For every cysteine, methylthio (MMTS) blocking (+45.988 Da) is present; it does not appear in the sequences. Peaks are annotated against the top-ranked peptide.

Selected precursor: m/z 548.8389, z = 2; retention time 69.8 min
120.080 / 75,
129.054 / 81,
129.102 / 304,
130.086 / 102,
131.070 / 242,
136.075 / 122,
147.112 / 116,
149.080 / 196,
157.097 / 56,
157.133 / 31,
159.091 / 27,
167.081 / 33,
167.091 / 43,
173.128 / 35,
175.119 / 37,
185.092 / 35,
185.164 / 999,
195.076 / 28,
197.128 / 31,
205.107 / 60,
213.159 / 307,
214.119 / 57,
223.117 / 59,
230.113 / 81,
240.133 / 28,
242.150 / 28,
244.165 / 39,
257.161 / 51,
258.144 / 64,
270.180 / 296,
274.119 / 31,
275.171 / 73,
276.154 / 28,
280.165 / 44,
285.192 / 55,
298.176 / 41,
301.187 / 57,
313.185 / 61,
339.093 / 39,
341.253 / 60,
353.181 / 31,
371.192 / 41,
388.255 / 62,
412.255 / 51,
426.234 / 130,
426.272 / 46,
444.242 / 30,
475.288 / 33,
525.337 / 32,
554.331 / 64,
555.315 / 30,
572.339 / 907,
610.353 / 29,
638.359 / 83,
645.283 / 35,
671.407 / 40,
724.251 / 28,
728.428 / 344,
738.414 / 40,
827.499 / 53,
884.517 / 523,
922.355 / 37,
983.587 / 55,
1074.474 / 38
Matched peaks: 147.112 y1, 275.171 y2, 388.255 y3, 475.288 y4, 572.339 y5, 671.407 y6, 728.428 y7, 827.499 y8, 884.517 y9, 983.587 y10, 213.159 b2, 270.180 b3, 426.272 b5, 525.337 b6, 129.102 y1-H2O, 130.086 y1-NH3, 257.161 y2-H2O, 258.144 y2-NH3, 554.331 y5-H2O, 555.315 y5-NH3, 185.164 a2, 157.097 int(VG), 167.081 int(PS-H2O), 185.092 int(PS), 197.128 int(VP), 214.119 int(GVG), 242.150 int(LQ), 280.165 int(PSL-H2O), 298.176 int(PSL), 313.185 int(VGVG), 426.234 int(PSLQ)
Interpretation: LVGVGVPSLQK, near certain, 99%
Mods: none; Molecular formula: C50H89N13O14; Calculated mass: 1095.6652 Da; Precursor mass error: -1.8 ppm; Explained intensity: 73%; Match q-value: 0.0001

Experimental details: This sample is of Marchantia polymorpha origin. Proteins were proteolysed with trypsin. How were the spectra acquired? On Orbitrap Exploris 480, using HCD.